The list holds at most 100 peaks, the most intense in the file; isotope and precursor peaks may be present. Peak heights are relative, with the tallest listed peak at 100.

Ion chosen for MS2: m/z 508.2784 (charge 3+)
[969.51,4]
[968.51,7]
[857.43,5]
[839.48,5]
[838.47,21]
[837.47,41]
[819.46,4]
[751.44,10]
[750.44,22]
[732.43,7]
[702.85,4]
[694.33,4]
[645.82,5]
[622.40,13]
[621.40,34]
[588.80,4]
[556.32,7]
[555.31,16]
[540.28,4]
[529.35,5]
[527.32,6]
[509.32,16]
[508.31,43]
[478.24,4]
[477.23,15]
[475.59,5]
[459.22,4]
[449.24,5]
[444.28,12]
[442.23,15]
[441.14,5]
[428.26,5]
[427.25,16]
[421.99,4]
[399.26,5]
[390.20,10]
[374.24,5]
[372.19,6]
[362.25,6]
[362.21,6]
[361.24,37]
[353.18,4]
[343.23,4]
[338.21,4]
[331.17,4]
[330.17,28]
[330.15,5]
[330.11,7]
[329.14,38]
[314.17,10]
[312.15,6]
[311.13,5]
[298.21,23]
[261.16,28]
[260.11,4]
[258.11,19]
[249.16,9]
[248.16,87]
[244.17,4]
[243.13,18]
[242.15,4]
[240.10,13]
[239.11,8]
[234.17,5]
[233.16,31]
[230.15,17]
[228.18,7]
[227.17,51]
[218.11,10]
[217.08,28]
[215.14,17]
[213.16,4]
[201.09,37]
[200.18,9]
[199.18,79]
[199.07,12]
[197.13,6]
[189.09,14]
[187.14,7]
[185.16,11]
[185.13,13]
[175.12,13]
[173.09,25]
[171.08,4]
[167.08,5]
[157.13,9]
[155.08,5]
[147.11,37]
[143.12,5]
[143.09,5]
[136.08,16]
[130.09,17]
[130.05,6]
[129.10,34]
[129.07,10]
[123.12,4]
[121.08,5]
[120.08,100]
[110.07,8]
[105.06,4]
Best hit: LLAEQMSELFITK
ID confidence: 99%
Also possible: none close
Mods: none
Molecular formula: C69H115N15O21S
Intensity explained: 82%
Bonds covered: 10 of 12
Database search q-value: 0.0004
Protein: Serine hydroxymethyltransferase (glyA, B5Y8G6)
Species: Coprothermobacter proteolyticus
Neutral mass: 1521.813 Da
Peak labels: 120.08 -> F immonium, 248.16 -> y2, 199.18 -> a2, 227.17 -> b2, 837.47 -> y7, 329.14 -> int(AEQ), 201.09 -> int(AE), 147.11 -> y1, 361.24 -> y3, 129.10 -> y1-H2O, 621.40 -> y5, 233.16 -> int(LF-CO), 217.08 -> int(SE), 261.16 -> int(LF), 330.17 -> int(SEL), 173.09 -> int(AE-CO), 298.21 -> b3, 750.44 -> y6, 838.47 -> y7 iso1, 258.11 -> int(EQ), 243.13 -> int(EL), 230.15 -> y2-H2O, 130.09 -> y1-NH3, 215.14 -> int(IT), 555.31 -> b5, 427.25 -> b4, 442.23 -> int(LAEQ), 477.23 -> int(SELF), 189.09 -> int(SE-CO), 622.40 -> y5 iso1, 240.10 -> int(EQ-H2O), 185.13 -> int(LA), 199.07 -> int(SE-H2O), 390.20 -> int(ELF), 751.44 -> y6 iso1, 314.17 -> int(LAE), 249.16 -> y2 iso1, 157.13 -> int(LA-CO), 200.18 -> a2 iso1, 187.14 -> int(IT-CO), 228.18 -> b2 iso1, 968.51 -> y8, 556.32 -> b5 iso1, 732.43 -> y6-H2O, 372.19 -> int(ELF-H2O), 312.15 -> int(SEL-H2O), 362.25 -> y3 iso1, 197.13 -> int(IT-H2O), 362.21 -> int(FIT), 527.32 -> a5, 121.08 -> F immonium iso1, 330.15 -> int(AEQ) iso1, 839.48 -> y7 iso2, 374.24 -> int(LFI), 399.26 -> a4, 428.26 -> b4 iso1, 234.17 -> int(LF-CO) iso1, 311.13 -> int(AEQ-H2O), 260.11 -> int(QM), 819.46 -> y7-H2O, 331.17 -> int(SEL) iso1, 969.51 -> y8 iso1, 343.23 -> y3-H2O, 478.24 -> int(SELF) iso1

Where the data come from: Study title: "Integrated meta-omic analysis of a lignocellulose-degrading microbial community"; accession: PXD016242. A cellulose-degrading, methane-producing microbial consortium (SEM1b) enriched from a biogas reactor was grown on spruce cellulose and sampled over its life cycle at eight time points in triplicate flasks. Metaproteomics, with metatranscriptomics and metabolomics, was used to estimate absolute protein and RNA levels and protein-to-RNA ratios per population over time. Digested with trypsin. Fragmentation: HCD; instrument: Q Exactive.